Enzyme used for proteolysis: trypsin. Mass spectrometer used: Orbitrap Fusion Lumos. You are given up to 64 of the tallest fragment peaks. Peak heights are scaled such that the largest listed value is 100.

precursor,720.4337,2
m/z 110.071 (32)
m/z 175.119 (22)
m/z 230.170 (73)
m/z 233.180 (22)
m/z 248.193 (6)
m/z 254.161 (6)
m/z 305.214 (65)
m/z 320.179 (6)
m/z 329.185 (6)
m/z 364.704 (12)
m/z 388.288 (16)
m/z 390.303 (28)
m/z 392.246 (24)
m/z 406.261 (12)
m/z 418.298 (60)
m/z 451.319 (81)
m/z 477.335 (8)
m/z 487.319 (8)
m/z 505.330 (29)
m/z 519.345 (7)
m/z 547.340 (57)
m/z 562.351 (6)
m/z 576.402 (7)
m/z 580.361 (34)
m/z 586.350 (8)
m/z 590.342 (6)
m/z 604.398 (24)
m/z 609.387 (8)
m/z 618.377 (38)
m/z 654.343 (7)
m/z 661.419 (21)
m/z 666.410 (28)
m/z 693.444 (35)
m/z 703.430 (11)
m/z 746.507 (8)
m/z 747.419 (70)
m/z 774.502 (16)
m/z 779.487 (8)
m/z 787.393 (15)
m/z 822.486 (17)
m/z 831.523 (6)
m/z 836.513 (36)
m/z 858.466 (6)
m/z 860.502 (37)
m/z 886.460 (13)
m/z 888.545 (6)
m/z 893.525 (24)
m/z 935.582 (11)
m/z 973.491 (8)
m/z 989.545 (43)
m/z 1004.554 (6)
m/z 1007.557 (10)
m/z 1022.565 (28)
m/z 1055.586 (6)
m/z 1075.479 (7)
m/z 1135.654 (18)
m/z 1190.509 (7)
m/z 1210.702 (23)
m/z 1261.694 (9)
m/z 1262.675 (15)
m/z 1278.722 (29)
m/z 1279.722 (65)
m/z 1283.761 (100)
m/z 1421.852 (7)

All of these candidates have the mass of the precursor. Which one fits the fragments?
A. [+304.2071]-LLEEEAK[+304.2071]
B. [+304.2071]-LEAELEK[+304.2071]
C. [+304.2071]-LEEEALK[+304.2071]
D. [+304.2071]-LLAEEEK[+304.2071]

The answer is [+304.2071]-LEAELEK[+304.2071], option B. b and y ions that find a matching peak: 4 for A, 12 for B, 6 for C and 6 for D.

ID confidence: probable
Fragment assignments:
y1+: 451.319
y2+: 580.361
y3+: 693.444
y4+: 822.486
y5+: 893.525
y6+: 1022.565
b1+: 418.298
b2+: 547.340
b3+: 618.377
b4+: 747.419
b5+: 860.502
b6+: 989.545
y2-H2O+: 562.351
y6-H2O+: 1004.554
a1+: 390.303
a2+: 519.345
cleaved tag: 305.214